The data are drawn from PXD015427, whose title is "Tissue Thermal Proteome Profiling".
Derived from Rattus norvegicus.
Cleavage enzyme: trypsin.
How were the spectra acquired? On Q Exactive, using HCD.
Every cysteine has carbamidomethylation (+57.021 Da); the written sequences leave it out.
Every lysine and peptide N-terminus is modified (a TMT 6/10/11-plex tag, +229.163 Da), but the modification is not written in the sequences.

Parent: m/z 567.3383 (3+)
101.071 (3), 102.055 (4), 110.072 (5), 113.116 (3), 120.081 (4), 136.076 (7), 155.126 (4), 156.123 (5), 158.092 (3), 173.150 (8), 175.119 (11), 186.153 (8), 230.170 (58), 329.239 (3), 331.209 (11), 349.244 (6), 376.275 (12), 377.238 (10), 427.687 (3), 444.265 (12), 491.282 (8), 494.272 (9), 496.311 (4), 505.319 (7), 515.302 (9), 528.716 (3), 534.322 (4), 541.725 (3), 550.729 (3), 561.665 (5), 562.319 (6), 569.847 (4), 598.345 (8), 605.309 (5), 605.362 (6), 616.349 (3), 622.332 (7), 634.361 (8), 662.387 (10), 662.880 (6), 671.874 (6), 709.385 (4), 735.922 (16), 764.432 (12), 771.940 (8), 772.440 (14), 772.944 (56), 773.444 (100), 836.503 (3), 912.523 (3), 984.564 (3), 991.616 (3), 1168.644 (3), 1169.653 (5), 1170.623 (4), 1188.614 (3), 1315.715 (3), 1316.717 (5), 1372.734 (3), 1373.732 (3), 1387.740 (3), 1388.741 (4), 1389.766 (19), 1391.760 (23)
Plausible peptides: {"FNAFKEEK": "99%"}
Formula: C71[13C]12H129N14[15N]3O20
Explained intensity: 29%
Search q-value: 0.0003
Source protein: Interferon activated gene 204 (Mnda, Q5U2R8)
Protein positions: 431-438
Residues whose order the peaks leave open: none
Peak labels:
* 102.055 = imm E
* 120.081 = imm F
* 230.170 = cleaved tag
* 349.244 = a1
* 376.275 = y1
* 377.238 = b1
* 491.282 = b2
* 496.311 = y4^2+
* 505.319 = y2
* 534.322 = a3
* 561.665 = prec-NH3^3+
* 562.319 = b3
* 569.847 = y5^2+
* 598.345 = b6^2+
* 605.362 = y6^2+
* 616.349 = y3-H2O
* 634.361 = y3
* 662.387 = y7^2+
* 709.385 = b4
* 991.616 = y4